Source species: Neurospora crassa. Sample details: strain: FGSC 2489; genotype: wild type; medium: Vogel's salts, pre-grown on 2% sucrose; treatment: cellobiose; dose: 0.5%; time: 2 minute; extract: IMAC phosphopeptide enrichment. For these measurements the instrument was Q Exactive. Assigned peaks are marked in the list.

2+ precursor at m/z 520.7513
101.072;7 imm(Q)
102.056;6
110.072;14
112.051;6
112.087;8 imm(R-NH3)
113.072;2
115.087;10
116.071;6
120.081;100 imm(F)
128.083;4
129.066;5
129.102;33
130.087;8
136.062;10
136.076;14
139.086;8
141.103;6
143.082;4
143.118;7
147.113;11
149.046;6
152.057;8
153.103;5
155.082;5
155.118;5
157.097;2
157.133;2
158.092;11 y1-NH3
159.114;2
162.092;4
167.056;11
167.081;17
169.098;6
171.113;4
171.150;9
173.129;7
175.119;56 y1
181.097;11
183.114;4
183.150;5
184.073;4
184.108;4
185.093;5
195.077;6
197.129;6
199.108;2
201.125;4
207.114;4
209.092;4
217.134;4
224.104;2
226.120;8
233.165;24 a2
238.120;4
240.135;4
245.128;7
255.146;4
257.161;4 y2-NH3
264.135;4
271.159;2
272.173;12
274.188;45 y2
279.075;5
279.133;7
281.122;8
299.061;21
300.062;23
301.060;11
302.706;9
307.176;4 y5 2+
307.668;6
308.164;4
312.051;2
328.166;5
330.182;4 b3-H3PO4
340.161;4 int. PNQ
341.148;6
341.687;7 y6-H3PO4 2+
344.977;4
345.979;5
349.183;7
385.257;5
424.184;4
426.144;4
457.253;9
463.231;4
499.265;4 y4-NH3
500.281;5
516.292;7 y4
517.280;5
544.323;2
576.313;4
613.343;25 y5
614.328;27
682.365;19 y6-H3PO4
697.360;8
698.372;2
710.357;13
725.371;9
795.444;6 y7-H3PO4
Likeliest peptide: FIS(+79.97)PNQVR [confident, 99%]
Modified residues: phosphorylation on S3 | Elemental formula: C43H70N13O15P | Monoisotopic mass: 1039.4852 Da | Explained intensity: 36% | Backbone bonds with an ion: 4 of 7 | Neutral mass: 1039.488 Da